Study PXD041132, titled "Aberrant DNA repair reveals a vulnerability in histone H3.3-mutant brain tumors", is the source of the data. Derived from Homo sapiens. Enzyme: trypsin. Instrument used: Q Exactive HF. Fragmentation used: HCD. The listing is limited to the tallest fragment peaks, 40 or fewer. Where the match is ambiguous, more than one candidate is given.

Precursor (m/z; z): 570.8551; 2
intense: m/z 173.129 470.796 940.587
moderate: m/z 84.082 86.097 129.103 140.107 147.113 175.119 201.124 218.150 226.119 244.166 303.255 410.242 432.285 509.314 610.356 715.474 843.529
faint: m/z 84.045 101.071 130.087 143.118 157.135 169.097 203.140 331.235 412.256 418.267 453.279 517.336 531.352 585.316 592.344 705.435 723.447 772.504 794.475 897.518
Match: TVPQK[Propionyl]VTIAK
Conf.: 0.90
Runners-up: none close
Elemental formula: C52H93N13O15 | Monoisotopic mass: 1139.6914 Da | Share of listed intensity explained: 78% | Cleavages seen: 8 of 9 | Order taken from the database: T1-V2
What each peak is: imm. Q-NH3 84.045 | imm. K-NH3 84.082 | imm. L/I 86.097 | imm. Q 101.071 | y1-H2O 129.103 | y1-NH3 130.087 | y1 147.113 | a2 173.129 | b2 201.124 | y2 218.150 | internal PQ 226.119 | y3 331.235 | internal PQK[Propionyl] 410.242 | internal QK[Propionyl]V 412.256 | y4 432.285 | b8-H2O 2+ 453.279 | y8 2+ 470.796 | y5 531.352 | b5-H2O 592.344 | b5 610.356 | y6 715.474 | y7 843.529 | y8 940.587